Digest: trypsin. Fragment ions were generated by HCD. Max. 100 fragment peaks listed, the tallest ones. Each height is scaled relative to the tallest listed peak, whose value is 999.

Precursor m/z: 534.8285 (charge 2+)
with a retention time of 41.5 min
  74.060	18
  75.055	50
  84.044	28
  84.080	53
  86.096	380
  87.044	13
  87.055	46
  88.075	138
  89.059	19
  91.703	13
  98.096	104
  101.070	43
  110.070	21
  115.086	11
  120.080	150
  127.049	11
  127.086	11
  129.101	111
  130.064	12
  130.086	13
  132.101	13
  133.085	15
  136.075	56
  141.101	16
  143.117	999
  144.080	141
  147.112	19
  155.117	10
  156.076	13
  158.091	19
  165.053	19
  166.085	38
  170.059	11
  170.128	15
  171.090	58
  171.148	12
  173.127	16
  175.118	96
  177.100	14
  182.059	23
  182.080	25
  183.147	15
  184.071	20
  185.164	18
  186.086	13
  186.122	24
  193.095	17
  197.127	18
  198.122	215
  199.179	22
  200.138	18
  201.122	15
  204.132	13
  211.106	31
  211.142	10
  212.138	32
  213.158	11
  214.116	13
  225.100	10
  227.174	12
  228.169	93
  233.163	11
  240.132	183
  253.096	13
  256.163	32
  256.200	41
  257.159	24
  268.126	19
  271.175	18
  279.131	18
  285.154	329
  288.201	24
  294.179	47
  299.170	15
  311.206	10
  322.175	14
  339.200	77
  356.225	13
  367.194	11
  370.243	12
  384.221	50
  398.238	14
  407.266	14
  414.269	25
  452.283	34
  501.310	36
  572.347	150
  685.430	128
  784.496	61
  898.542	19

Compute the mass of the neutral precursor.
First m/z − 1.00728, then × 2: 1067.642 Da.

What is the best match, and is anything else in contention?
[Carbamidomethyl]-LNVLANVIR
Conf.: strong

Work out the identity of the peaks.
143.117 [a1], 86.096 [L/I immonium], 285.154 [b2], 572.347 [y5], 685.430 [y6], 175.118 [y1], 784.496 [y7], 384.221 [b3], 87.055 [N immonium], 501.310 [y4], 186.122 [internal NV-CO], 288.201 [y2], 257.159 [a2], 268.126 [b2-NH3], 158.091 [y1-NH3], 898.542 [y8], 185.164 [internal VL-CO], 271.175 [y2-NH3], 299.170 [internal LAN], 398.238 [internal NVLA], 214.116 [internal NV], 186.086 [internal AN], 356.225 [a3], 370.243 [y3-NH3], 367.194 [b3-NH3], 213.158 [internal VL]

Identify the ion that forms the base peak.
Peak m/z 143.117 -> a1: the first residue (L), charge 1+, minus CO.

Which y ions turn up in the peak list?
y1, y2, y4, y5, y6, y7 and y8.